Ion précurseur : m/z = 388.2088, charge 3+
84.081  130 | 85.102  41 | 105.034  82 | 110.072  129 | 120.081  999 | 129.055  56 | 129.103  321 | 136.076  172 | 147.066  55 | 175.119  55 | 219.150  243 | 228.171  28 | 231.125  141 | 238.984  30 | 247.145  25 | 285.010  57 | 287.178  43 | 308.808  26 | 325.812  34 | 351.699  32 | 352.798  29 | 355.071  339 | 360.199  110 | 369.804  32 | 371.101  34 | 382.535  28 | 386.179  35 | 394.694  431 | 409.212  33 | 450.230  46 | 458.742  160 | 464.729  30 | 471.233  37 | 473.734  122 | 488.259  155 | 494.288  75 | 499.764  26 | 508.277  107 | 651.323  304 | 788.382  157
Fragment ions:
- 175.119: y1
- 360.199: y3
- 488.259: y4
- 651.323: y5
- 788.382: y6
- 394.694: y6^2
- 458.742: y7^2
- 508.277: y8^2
- 247.145: b2
- 471.233: y4-17
- 386.179: y6-17^2
- 499.764: y8-17^2
- 494.288: b4-18
- 450.230: b7-18^2
- 219.150: a2
- 382.535: parent-17^3
- 228.171: internal VK
- 84.081: immonium K-17
- 110.072: immonium H
- 120.081: immonium F
- 136.076: immonium Y
Peptide call: FVKHYQNAR
Estimated confidence: confident, 99%
Theoretical neutral mass: 1161.6043 Da | Mass error: +0.2 ppm | Precursor neutral mass: 1161.605 Da

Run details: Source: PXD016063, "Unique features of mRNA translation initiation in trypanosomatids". The study's record names Leishmania tarentolae and Trypanosoma cruzi strain CL Brener. Proteins were proteolysed with trypsin. Spectrometer: Q Exactive.